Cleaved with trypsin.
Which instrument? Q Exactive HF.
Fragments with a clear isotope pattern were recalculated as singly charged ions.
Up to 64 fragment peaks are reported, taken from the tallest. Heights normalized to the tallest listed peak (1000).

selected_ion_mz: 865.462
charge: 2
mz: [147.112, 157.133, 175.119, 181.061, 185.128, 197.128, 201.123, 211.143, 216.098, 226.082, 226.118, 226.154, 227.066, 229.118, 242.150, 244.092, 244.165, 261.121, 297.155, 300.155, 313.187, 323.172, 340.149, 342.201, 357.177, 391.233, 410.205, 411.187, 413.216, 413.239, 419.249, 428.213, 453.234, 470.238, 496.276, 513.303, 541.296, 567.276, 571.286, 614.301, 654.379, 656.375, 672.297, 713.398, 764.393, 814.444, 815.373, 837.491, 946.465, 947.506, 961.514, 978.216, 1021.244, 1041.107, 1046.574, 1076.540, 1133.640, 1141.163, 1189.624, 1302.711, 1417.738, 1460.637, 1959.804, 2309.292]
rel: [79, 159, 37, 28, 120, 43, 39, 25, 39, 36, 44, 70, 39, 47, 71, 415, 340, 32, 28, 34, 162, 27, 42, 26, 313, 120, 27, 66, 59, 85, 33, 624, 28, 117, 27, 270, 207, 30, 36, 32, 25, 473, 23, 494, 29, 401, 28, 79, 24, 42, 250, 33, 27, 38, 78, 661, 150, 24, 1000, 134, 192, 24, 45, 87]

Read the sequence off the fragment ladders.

The precursor ion at m/z 865.462 carries charge 2+, so its neutral mass is 1728.909 Da.

Reading from the C-terminal end, the y series starts at water plus a proton (19.018):
y1 147.112: +128.094 = K
y2 244.165: +97.053 = P
y3 391.233: +147.068 = F
y(n) 656.375: +265.142 = tentatively H + K, order unknown
y(n) 713.398: +57.023 = G
y(n) 814.444: +101.046 = T
y(n) 961.514: +147.070 = F
y(n) 1076.540: +115.026 = D
y(n) 1189.624: +113.084 = L/I
y(n) 1302.711: +113.087 = L/I
y(n) 1417.738: +115.027 = D
Remaining mass between the last y ion and MH+: 312.18 = a stretch that the mass alone does not identify

b-ion series, N-terminus onward, starting at 1.007 (a proton):
b2 185.128: +184.121 = tentatively A + L/I, order unknown
b3 313.187: +128.059 = Q
b4 428.213: +115.026 = D
b5 541.296: +113.083 = L/I
b6 654.379: +113.083 = L/I

So far the sequence reads [184.121 Da]QDLLDFTG[265.142 Da]FPK, with masses in place of the unread parts. Any L could be I.

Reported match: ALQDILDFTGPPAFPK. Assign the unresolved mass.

Gap 184.121 -> AL (184.121)
Gap 265.142 -> PPA (265.143)
Its calculated mass is 1728.909 Da, and the precursor gives 1728.909.

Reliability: 99%
Fragment annotation:
147.11 y1 +K
244.17 y2 +P
391.23 y3 +F
656.38 y6 +PPA
713.40 y7 +G
814.44 y8 +T
961.51 y9 +F
1076.54 y10 +D
1189.62 y11 +L
1302.71 y12 +I
1417.74 y13 +D
185.13 b2 +AL
313.19 b3 +Q
428.21 b4 +D
541.30 b5 +I
654.38 b6 +L
226.15 y2-18
764.39 y14-18^2
410.21 b4-18
411.19 b4-17
157.13 a2
513.30 a5
201.12 int. DI-28
216.10 int. QD-28
229.12 int. DI
242.15 int. LQ
244.09 int. QD
323.17 int. GPPA
342.20 int. DIL
357.18 int. LQD
413.22 int. PPAF